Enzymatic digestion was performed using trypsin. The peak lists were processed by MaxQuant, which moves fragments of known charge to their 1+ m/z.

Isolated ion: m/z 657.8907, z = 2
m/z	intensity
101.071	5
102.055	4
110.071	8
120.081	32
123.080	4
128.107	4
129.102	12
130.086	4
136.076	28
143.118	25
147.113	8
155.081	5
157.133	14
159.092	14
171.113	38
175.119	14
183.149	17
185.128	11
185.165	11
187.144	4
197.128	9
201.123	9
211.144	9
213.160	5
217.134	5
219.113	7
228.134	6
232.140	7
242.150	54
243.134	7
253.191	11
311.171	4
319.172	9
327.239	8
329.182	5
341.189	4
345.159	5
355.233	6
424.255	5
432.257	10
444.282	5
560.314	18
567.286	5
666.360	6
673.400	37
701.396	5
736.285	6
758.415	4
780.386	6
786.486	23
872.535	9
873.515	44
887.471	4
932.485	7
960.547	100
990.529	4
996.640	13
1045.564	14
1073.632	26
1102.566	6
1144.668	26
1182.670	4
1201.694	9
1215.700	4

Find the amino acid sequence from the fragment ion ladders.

For precursor m/z 657.8907 and charge 2+: neutral mass 1313.767 Da.

y series (read from the C-terminus; start 19.018, water plus a proton):
y1 175.119: +156.101 = R
y2 232.140: +57.021 = G
y3 319.172: +87.032 = S
y4 432.257: +113.085 = L/I
y5 560.314: +128.057 = Q
y6 673.400: +113.086 = L/I
y7 786.486: +113.086 = L/I
y8 873.515: +87.029 = S
y9 960.547: +87.032 = S
y10 1073.632: +113.085 = L/I
y11 1144.668: +71.036 = A
y12 1215.700: +71.032 = A
From the last y ion to the whole peptide (MH+): 99.07 = V

b ions in order from the N-terminus, measured from a proton (1.007):
b2 171.113: +170.106 = a gap that could be A + V, or G + L/I
b3 242.150: +71.037 = A
b4 355.233: +113.083 = L/I

Peptide: VAALSSLLQLSGR | calculated mass: 1313.767 Da. The steps do not tell L from I, so the letters chosen there are not shown by the ladders.

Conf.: 99%
Interpreted peaks:
101.07 → imm. Q
143.12 → a2
157.13 → int. AL-CO
171.11 → b2
175.12 → y1
185.13 → int. AL
201.12 → int. LS
232.14 → y2
242.15 → b3
311.17 → int. QLS-H2O
319.17 → y3
327.24 → a4
329.18 → int. QLS
355.23 → b4
424.26 → b5-H2O
432.26 → y4
560.31 → y5
673.40 → y6
786.49 → y7
873.52 → y8
960.55 → y9
1073.63 → y10
1144.67 → y11
1215.70 → y12